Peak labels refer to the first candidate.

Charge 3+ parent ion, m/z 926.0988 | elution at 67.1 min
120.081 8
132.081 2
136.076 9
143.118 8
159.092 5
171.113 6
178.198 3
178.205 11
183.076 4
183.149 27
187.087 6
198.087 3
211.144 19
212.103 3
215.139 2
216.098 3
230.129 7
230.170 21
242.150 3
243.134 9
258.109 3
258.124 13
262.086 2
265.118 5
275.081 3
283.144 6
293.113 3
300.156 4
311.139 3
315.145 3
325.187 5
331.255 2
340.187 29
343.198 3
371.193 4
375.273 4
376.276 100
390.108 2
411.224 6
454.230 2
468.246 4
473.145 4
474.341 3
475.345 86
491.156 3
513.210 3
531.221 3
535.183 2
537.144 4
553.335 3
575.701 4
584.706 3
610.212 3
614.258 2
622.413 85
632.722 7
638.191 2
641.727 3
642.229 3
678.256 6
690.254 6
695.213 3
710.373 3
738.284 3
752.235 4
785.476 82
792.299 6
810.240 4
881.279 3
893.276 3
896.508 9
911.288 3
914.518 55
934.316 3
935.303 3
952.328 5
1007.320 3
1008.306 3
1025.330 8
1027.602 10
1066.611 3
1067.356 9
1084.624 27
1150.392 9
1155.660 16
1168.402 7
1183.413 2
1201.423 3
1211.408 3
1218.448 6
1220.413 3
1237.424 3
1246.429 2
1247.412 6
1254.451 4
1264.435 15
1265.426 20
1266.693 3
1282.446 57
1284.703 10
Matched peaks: 120.081 imm F, 136.076 imm Y, 143.118 internal GL-CO, 159.092 imm W, 171.113 internal GL, 183.149 internal PL-CO, 198.087 internal TN-H2O, 211.144 internal PL, 212.103 internal NP, 215.139 internal LE-CO, 216.098 internal TN, 230.129 a2, 230.170 intact tag, 242.150 internal AGL, 243.134 internal LE, 258.109 internal EAG, 258.124 b2, 262.086 internal M[+15.9949]N, 265.118 internal EY-CO, 275.081 internal NC[+57.0215], 283.144 internal YF-CO, 293.113 internal EY, 300.156 internal GLE, 311.139 internal YF, 315.145 b3, 325.187 internal NPL, 340.187 internal PLE, 371.193 internal LEAG, 376.276 y1, 390.108 internal NC[+57.0215]D, 411.224 internal PLEA, 454.230 internal NPLE, 468.246 internal PLEAG, 475.345 y2, 491.156 internal NC[+57.0215]DT, 513.210 b5-H2O, 531.221 b5, 537.144 internal M[+15.9949]NC[+57.0215]D, 614.258 b6-CH4SO, 622.413 y3, 678.256 b6, 785.476 y4, 792.299 b7, 896.508 y5-H2O, 914.518 y5, 934.316 b8-H2O, 935.303 b8-NH3, 952.328 b8, 1027.602 y6, 1066.611 y7-H2O, 1067.356 b9, 1084.624 y7, 1150.392 b10-H2O, 1155.660 y8, 1168.402 b10, 1218.448 b11-CH4SO, 1254.451 a11, 1264.435 b11-H2O, 1265.426 b11-NH3, 1266.693 y9-H2O, 1282.446 b11, 1284.703 y9
Assignment: AWGSEM[+15.9949]NC[+57.0215]DTNPLEAGLEYFVK[+229.1629]
Certainty: very strong
Could also be: none found
Mods: oxidation on M6, carbamidomethylation on C8 and a TMT 6/10/11-plex tag on K22
Monoisotopic mass: 2775.2723 Da
Matched intensity: 86%
Backbone bonds with an ion: 18 of 21
Protein match: Dimethylglycine dehydrogenase, mitochondrial (Dmgdh, Q9DBT9)
Organism: Mus musculus
Neutral mass: 2775.275 Da

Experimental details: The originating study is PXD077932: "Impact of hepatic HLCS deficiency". The sample derives from Mus musculus. Conditions of this sample: run type: fraction series; material: liver; genotype: Hlcs floxed; time: 24 h fasted; tmt mix: eGFP-injected control and iCre-injected Hlcs liver knockout; fraction: 1. Cleavage enzyme: trypsin. The mass spectrometer used was Orbitrap Fusion Lumos, with HCD as the fragmentation method.